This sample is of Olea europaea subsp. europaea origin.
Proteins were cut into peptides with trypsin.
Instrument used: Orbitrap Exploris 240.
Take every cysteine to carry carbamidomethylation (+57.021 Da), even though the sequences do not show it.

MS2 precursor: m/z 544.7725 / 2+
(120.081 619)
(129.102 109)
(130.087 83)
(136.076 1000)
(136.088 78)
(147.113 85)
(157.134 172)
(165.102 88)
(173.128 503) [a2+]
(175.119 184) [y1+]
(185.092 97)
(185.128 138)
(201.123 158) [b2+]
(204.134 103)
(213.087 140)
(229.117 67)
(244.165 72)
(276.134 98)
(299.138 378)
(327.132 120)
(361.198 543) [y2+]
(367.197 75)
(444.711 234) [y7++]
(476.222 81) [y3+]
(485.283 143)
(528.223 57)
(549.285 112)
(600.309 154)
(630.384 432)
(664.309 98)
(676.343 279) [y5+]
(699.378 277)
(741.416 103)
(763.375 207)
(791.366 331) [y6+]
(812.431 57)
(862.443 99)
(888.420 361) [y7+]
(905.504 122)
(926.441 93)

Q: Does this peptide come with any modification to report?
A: Negative.

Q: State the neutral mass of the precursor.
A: A neutral mass of 1087.530 Da follows from (m/z − 1.00728) × 2.

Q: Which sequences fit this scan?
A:
* SLPDSIDWR, confident, 99%

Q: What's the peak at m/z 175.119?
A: The ion at m/z 175.119 is y1+, corresponding to the last residue (R), charge 1+.